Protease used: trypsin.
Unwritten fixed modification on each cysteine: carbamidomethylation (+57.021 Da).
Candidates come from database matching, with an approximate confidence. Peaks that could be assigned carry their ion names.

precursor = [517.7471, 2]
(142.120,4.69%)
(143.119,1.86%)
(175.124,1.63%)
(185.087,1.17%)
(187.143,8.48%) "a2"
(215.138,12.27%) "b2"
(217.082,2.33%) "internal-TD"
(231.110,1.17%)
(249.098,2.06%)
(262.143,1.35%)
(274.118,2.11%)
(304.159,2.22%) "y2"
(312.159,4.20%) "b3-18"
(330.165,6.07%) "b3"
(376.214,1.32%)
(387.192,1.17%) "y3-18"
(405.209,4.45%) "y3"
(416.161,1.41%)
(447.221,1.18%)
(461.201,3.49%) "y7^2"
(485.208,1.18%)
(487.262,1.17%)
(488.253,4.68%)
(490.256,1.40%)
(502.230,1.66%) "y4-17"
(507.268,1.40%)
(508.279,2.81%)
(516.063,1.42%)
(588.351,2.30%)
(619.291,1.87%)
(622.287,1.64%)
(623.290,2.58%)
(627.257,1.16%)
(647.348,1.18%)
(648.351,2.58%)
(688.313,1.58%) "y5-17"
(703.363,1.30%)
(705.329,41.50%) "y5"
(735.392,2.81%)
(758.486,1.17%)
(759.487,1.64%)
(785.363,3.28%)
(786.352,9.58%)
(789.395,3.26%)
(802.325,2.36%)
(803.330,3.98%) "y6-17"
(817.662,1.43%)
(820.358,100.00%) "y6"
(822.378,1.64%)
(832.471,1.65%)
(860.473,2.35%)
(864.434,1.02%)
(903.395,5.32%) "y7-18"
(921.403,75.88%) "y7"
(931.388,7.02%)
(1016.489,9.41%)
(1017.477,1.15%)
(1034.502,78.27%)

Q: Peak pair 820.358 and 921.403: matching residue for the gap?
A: The two peaks differ by 101.045; this matches threonine (T), residue mass 101.048.

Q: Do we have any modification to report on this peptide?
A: No, none.

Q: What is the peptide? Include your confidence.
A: ITDWNTER
How sure: confident

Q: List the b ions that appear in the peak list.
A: b2 and b3.

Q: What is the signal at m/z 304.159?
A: The peak at m/z 304.159 belongs to y2, i.e. the last 2 residues (ER), charge 1+.

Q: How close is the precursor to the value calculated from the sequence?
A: The m/z should be 517.7487 in theory, so the error is -3.1 ppm.